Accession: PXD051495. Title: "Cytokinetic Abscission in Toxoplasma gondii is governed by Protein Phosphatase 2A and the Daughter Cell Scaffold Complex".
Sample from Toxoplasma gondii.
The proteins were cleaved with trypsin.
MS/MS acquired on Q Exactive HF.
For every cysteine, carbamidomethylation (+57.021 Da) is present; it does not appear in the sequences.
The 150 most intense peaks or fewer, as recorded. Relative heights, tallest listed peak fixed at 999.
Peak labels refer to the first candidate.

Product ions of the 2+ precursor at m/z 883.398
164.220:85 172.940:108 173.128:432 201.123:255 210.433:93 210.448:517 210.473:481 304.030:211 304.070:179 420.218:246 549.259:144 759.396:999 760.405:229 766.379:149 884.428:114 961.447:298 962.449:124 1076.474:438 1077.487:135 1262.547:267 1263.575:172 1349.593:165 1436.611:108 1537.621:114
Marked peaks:
420.218	y4
549.259	y5
759.396	y7
961.447	y9
1076.474	y10
1262.547	y11
1349.593	y12
1436.611	y13
201.123	b2
173.128	a2
760.405	y7 13C
962.449	y9 13C
1077.487	y10 13C
Candidate peptides:
  SLESSWDSDPLEGTSR, 0.99
PTMs: none; Molecular formula: C73H112N20O31; Backbone bonds with an ion: 9 of 15; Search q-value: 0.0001; From protein: FMP27 C-terminal domain-containing protein (TGME49_208830, A0A125YUV5); Residues: 189-204; Protein's organism: Toxoplasma gondii; Neutral mass: 1764.781 Da